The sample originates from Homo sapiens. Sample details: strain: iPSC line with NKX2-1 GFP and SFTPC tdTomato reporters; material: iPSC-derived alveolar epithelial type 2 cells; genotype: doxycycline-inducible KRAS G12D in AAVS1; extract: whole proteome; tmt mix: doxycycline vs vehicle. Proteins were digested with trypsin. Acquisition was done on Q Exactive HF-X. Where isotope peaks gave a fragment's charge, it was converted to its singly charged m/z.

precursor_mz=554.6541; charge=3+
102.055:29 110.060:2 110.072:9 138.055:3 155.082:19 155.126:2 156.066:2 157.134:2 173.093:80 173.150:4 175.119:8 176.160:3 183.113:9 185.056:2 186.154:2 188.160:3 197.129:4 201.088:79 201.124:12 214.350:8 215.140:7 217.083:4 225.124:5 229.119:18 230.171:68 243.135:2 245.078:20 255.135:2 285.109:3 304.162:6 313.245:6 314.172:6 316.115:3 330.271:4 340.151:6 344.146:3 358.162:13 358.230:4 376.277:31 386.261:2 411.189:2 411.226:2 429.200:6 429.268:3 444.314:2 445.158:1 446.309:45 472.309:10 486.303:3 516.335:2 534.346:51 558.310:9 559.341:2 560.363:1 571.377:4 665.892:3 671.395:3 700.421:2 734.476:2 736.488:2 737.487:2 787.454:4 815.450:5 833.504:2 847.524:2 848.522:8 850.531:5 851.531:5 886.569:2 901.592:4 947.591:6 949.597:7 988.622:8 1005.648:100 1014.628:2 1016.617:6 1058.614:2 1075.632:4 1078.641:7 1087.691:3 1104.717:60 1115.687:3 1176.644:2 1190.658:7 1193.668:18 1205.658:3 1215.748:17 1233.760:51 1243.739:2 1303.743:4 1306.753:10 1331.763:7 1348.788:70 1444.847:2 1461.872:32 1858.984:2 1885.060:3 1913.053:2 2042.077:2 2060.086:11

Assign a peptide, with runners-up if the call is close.
  AELDEVNK[TMT6plex]SAK[TMT6plex]: 99%

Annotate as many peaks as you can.
102.06 -> Imm-E | 173.09 -> a2 | 201.09 -> b2 | 201.12 -> int. LD-CO | 215.14 -> int. EL-CO | 217.08 -> int. DE-CO | 225.12 -> int. EL-H2O | 229.12 -> int. LD | 230.17 -> cleaved tag | 243.14 -> int. EL | 245.08 -> int. DE | 314.17 -> b3 | 340.15 -> int. ELD-H2O | 344.15 -> int. DEV | 358.16 -> int. ELD | 376.28 -> y1 | 411.19 -> b4-H2O | 429.20 -> b4 | 444.31 -> int. NK[TMT6plex]-CO | 446.31 -> y4++ | 472.31 -> int. NK[TMT6plex] | 516.34 -> y3-H2O | 534.35 -> y3 | 559.34 -> int. NK[TMT6plex]S | 571.38 -> int. VNK[TMT6plex] | 665.89 -> y8-H2O++ | 700.42 -> int. EVNK[TMT6plex] | 787.45 -> y10-NH3++ | 988.62 -> y5-NH3 | 1005.65 -> y5 | 1087.69 -> y6-NH3 | 1104.72 -> y6 | 1215.75 -> y7-H2O | 1233.76 -> y7 | 1331.76 -> y8-NH3 | 1348.79 -> y8 | 1444.85 -> y9-NH3 | 1461.87 -> y9

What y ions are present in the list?
y1, y3, y4, y5, y6, y7, y8 and y9.